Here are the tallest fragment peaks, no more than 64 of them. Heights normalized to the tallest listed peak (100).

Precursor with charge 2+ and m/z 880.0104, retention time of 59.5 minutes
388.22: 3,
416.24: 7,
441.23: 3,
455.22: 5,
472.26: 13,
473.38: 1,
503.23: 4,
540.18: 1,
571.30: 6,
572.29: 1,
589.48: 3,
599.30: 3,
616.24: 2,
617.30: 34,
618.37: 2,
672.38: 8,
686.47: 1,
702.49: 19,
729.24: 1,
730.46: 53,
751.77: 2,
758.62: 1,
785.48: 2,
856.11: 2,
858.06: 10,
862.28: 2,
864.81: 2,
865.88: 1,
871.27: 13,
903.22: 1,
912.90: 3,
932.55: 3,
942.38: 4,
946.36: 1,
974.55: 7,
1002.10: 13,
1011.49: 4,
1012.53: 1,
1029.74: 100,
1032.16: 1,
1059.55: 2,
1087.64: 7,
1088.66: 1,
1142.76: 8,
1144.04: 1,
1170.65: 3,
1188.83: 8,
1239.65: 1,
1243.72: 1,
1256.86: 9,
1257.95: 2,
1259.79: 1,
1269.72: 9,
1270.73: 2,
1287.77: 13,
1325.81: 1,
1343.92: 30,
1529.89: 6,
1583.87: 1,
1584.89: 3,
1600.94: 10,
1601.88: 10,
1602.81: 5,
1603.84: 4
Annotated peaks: y(4) at 472.26, y(5) +V at 571.30, y(7) +IT at 785.48, y(8) +F at 932.55, y(9) +P at 1029.74, y(10) +I at 1142.76, y(11) +N at 1256.86, y(12) +S at 1343.92, b(1) +[TMT6plex]-W at 416.24, b(2) +S at 503.23, b(3) +N at 617.30, b(4) +I at 730.46, b(6) +PF at 974.55, b(7) +I at 1087.64, b(8) +T at 1188.83, b(9) +V at 1287.77, b(12) +PLS at 1584.89, y(4)-NH3 at 455.22, y(9)-H2O at 1011.49, y(12)-H2O at 1325.81, b(3)-H2O at 599.30, b(8)-H2O at 1170.65, b(9)-H2O at 1269.72, a(1) at 388.22, a(3) at 589.48, a(4) at 702.49, precursor-H2O 2+ at 871.27, y(4) 13C at 473.38, y(5) 13C at 572.29, b(3) 13C at 618.37, b(7) 13C at 1088.66, y(11) 13C at 1257.95
Candidate: [TMT6plex]-WSNIPFITVPLSR [99%]
PTMs: a TMT 6/10/11-plex tag on the N-terminus; Theoretical neutral mass: 1758.0031 Da; Explained intensity: 78%; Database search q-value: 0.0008; Protein: Delta-1-pyrroline-5-carboxylate synthase (ALDH18A1, P54886); Residues: 43-55; Protein's organism: Homo sapiens; Observed mass: 1758.006 Da; Specificity: one end was not made by the enzyme

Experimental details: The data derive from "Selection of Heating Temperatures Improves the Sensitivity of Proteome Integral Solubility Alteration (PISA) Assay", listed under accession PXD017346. The specimen is from Homo sapiens. Digestion enzyme: trypsin. Fragmentation was carried out by CID, with Orbitrap Fusion as the instrument. Fragment masses are of low resolution, good to about 0.5 m/z.